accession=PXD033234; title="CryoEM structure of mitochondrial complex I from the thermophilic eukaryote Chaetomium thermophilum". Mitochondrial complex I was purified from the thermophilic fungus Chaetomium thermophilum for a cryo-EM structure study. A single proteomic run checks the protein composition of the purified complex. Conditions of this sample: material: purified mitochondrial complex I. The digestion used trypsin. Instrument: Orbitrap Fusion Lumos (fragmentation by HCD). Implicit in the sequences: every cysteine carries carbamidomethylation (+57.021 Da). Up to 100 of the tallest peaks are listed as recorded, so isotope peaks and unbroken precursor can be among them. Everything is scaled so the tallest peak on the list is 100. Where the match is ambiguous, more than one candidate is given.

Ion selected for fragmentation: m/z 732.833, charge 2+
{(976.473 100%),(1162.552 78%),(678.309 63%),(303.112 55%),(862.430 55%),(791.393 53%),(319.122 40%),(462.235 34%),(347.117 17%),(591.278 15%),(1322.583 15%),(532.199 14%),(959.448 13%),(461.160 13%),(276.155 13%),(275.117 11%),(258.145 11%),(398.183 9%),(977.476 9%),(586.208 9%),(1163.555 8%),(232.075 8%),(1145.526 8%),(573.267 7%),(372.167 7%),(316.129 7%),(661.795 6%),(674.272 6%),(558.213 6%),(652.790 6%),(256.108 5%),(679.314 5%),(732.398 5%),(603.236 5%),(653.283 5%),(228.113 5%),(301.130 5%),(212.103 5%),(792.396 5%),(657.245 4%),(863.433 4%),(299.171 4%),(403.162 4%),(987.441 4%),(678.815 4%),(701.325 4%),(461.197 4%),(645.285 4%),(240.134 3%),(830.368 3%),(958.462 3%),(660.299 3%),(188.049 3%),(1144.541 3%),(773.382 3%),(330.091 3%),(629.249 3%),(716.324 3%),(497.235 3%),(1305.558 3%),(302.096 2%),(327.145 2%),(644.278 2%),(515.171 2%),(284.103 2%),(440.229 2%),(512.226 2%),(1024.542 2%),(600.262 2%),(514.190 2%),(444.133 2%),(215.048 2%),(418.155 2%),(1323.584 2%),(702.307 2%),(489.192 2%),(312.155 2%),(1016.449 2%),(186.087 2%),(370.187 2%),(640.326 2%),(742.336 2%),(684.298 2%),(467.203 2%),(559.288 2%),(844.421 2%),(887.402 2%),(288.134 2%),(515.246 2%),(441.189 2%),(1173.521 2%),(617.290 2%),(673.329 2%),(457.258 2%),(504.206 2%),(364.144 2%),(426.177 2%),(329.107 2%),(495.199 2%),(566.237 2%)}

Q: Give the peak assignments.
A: 186.087 (int NA), 232.075 (int AC), 258.145 (y_2-H2O), 275.117 (a_3), 276.155 (y_2), 288.134 (int EW-CO), 299.171 (int NAL), 301.130 (int WN), 303.112 (b_3), 316.129 (int EW), 319.122 (int CW-CO), 347.117 (int CW), 372.167 (int WNA), 403.162 (int SEW), 418.155 (int ACW), 461.160 (int CWN), 461.197 (a_4), 462.235 (y_3), 489.192 (b_4), 532.199 (int ACWN), 573.267 (y_4-H2O), 586.208 (b_5-NH3), 591.278 (y_4), 603.236 (b_5), 652.790 (y_10-H2O 2+), 653.283 (y_10-NH3 2+), 657.245 (b_6-NH3), 660.299 (y_5-H2O), 661.795 (y_10 2+), 674.272 (b_6), 678.309 (y_5), 679.314 (y_5 M+1), 773.382 (y_6-H2O), 791.393 (y_6), 792.396 (y_6 M+1), 844.421 (y_7-H2O), 862.430 (y_7), 863.433 (y_7 M+1), 958.462 (y_8-H2O), 959.448 (y_8-NH3), 976.473 (y_8), 977.476 (y_8 M+1), 1144.541 (y_9-H2O), 1145.526 (y_9-NH3), 1162.552 (y_9), 1163.555 (y_9 M+1), 1305.558 (y_10-NH3), 1322.583 (y_10), 1323.584 (y_10 M+1)

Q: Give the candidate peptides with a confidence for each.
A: AACWNALSEWEK
Conf.: firm

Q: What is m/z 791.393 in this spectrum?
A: m/z 791.393 = y_6; the last 6 residues (LSEWEK), charge 1+.